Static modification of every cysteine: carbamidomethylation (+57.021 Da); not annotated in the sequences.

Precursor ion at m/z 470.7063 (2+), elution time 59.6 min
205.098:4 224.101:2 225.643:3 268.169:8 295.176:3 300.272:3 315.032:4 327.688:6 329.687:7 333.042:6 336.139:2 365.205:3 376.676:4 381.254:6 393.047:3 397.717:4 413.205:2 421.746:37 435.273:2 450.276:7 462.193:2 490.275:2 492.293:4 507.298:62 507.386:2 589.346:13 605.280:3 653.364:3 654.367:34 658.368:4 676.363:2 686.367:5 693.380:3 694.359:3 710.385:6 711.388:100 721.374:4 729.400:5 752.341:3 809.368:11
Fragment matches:
y2 268.17
y3 381.25
y5 605.28
y6 752.34
y6++ 376.68
y7 809.37
b3 336.14
y4-H3PO4 450.28
y4-H3PO4++ 225.64
y5-H3PO4 507.30
y6-H3PO4 654.37
y6-H3PO4++ 327.69
y7-H3PO4 711.39
precursor-NH3++ 462.19
internal GF 205.10
Top candidate: MGFGS[Phospho]ISR[Label:13C(6)]
P(correct): 0.99
Modified residues: phosphorylation on S5 and a heavy SILAC label on R8
Formula: C30[13C]6H60N11O14PS
Monoisotopic mass: 939.3981 Da
Error: -0.0 ppm
Share of listed intensity explained: 66%
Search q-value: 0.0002
Protein: Kazrin (KAZN, Q674X7)
Residues: 383-390
Taxon: Homo sapiens
Precursor neutral mass: 939.398 Da

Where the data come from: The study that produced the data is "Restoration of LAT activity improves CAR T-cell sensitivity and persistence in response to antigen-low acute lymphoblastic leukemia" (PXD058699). The sample was taken from Homo sapiens. Conditions of this sample: strain: Jurkat (CD22BBz CAR clone) co-incubated with NALM6; material: cells; time: 15 min co-incubation; extract: phosphopeptides (TiO2 and Fe-NTA enrichment); fraction: high pH fraction 5. enzyme=trypsin. Spectra were recorded on Q Exactive HF-X using HCD fragmentation.